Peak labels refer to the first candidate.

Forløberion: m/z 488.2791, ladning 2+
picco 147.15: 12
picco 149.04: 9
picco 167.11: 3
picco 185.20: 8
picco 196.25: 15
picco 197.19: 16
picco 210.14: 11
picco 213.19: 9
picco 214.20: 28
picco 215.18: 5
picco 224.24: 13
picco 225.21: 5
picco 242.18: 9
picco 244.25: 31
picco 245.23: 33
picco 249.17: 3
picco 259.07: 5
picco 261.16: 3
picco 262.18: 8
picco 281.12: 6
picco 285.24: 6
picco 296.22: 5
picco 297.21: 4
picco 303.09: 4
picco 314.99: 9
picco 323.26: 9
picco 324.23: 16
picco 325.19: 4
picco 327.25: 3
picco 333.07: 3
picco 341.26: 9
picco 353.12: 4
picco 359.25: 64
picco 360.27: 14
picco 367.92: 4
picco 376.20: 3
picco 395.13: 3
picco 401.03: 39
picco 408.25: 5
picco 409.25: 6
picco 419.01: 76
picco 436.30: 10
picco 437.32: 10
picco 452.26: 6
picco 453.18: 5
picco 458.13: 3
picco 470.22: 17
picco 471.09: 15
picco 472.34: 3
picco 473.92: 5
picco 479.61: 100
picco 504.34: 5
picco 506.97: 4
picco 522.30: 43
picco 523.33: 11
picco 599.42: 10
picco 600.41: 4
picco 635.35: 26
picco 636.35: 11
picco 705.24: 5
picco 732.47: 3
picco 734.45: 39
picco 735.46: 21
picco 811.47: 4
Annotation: {"y1": 147.15, "y2": 262.18, "y3": 359.25, "y4": 522.30, "y5": 635.35, "y6": 734.45, "b2": 242.18, "b3": 341.26, "y4-H2O": 504.34, "b2-H2O": 224.24, "b3-H2O": 323.26, "b3-NH3": 324.23, "b4-H2O": 436.30, "b5-H2O": 599.42, "b7-H2O": 811.47, "a2": 214.20, "precursor-H2O 2+": 479.61, "y3 isotope": 360.27, "y4 isotope": 523.33, "y5 isotope": 636.35, "y6 isotope": 735.46}
What it could be: {"QIVLYPDK": "firm"}
Mods: none
Molecular formula: C46H74N10O13
Precursor mass error: -0.0 ppm
Cleavages seen: 6 of 7
Precursor neutral mass: 974.544 Da

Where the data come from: Sample conditions: material: plasma extracellular vesicles. Protease: trypsin. Peptides were fragmented with HCD and the spectra were recorded on Orbitrap Fusion Lumos. Fragment tolerance: 0.5 m/z.